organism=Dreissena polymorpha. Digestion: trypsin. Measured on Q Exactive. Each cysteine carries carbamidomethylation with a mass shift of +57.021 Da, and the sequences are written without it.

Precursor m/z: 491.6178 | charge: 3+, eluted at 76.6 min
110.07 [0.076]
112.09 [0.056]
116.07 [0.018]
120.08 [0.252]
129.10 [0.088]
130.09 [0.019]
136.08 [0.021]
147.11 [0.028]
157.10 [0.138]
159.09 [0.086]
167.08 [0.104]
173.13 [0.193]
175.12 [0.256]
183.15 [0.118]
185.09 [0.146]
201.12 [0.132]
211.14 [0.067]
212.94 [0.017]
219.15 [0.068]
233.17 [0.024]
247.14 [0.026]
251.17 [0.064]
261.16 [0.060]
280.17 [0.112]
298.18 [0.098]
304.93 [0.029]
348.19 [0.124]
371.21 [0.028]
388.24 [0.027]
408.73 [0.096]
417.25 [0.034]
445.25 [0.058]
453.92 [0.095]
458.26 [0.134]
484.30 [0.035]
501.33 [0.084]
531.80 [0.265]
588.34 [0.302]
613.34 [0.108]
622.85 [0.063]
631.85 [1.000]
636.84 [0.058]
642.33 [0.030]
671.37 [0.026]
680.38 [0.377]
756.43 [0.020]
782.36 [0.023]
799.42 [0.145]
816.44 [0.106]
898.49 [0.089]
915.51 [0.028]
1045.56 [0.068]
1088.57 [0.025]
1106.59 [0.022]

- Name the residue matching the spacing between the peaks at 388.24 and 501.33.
  It works out to 113.09, which fits leucine or isoleucine (L/I) (residue mass 113.08).

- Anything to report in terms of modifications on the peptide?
  No modification to report.

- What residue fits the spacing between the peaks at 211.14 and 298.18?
  Taking the difference yields 87.04, in agreement with serine (S), residue mass 87.03.

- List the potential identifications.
  LPSLFVWEIGRR
Certainty: 0.99

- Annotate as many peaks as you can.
  y1 = 175.12 | y3 = 388.24 | y4 = 501.33 | y4^2 = 251.17 | y6 = 816.44 | y6^2 = 408.73 | y7 = 915.51 | y7^2 = 458.26 | y8^2 = 531.80 | y9^2 = 588.34 | y10^2 = 631.85 | y11^2 = 680.38 | y11^3 = 453.92 | b2 = 211.14 | b3 = 298.18 | y3-17 = 371.21 | y4-17 = 484.30 | y5-17 = 613.34 | y6-17 = 799.42 | y7-17 = 898.49 | y8-17 = 1045.56 | y10-18^2 = 622.85 | y11-18^2 = 671.37 | b3-18 = 280.17 | a2 = 183.15 | PS-28 internal = 157.10 | PS-18 internal = 167.08 | SL-28 internal = 173.13 | PS internal = 185.09 | SL internal = 201.12 | FV-28 internal = 219.15 | LF-28 internal = 233.17 | FV internal = 247.14 | LF internal = 261.16 | SLF internal = 348.19 | PSLF internal = 445.25 | immonium R-17 = 112.09 | immonium F = 120.08 | immonium W = 159.09